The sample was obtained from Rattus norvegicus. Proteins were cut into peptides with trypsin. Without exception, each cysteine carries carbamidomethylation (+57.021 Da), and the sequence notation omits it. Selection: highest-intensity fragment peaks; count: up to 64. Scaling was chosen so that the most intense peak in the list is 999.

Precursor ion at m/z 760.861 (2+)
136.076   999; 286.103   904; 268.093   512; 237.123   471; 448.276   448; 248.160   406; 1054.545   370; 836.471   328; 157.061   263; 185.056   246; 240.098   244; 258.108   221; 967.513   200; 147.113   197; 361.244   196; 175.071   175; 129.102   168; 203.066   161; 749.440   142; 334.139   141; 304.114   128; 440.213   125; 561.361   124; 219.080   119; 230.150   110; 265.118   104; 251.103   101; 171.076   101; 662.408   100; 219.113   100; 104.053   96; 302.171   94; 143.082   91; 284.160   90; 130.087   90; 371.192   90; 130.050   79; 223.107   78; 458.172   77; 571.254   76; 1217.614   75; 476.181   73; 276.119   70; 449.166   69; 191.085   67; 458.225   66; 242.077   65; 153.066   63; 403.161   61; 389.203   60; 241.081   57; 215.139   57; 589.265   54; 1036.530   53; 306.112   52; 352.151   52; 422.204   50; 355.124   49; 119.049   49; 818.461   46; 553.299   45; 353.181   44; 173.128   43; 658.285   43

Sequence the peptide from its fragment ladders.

With a charge of 2+, the precursor at m/z 760.861 amounts to 1519.707 Da as a neutral molecule.

The y series is read from the C-terminus and starts from water plus a proton (19.018):
y1 147.113: +128.095 = K
y2 248.160: +101.047 = T
y3 361.244: +113.084 = L/I
y4 448.276: +87.032 = S
y5 561.361: +113.085 = L/I
y6 662.408: +101.047 = T
y7 749.440: +87.032 = S
y8 836.471: +87.031 = S
y9 967.513: +131.042 = M
y10 1054.545: +87.032 = S
y11 1217.614: +163.069 = Y
End of the y ladder to MH+: 303.10 = a gap of unknown composition

The b ions, taken from the N-terminus, build up from a proton (1.007):
b2 203.066: +202.059 = possibly A + M, or D + S
b3 304.114: +101.048 = T

Reading, N- to C-terminus: [202.059]TYSMSSTLSLTK (unresolved stretches are given as masses). L = Leu or Ile.

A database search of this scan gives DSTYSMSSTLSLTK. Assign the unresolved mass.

DS weighs 202.059, for the gap of 202.059.
The whole peptide comes to 1519.708 Da, against 1519.707 measured.

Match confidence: 99%
Matched peaks: 104.053 is M immonium; 129.102 is y1-H2O; 130.087 is y1-NH3; 136.076 is Y immonium; 147.113 is y1; 175.071 is a2; 185.056 is b2-H2O; 191.085 is int. SM-CO; 203.066 is b2; 215.139 is int. TL; 219.080 is int. SM; 223.107 is int. YS-CO; 230.150 is y2-H2O; 237.123 is int. TY-CO; 248.160 is y2; 251.103 is int. YS; 265.118 is int. TY; 276.119 is a3; 284.160 is int. STL-H2O; 286.103 is b3-H2O; 302.171 is int. STL; 304.114 is b3; 306.112 is int. SMS; 334.139 is int. STY-H2O; 352.151 is int. STY; 361.244 is y3; 389.203 is int. SSTL; 448.276 is y4; 449.166 is b4-H2O; 561.361 is y5; 662.408 is y6; 749.440 is y7; 818.461 is y8-H2O; 836.471 is y8; 967.513 is y9; 1036.530 is y10-H2O; 1054.545 is y10; 1217.614 is y11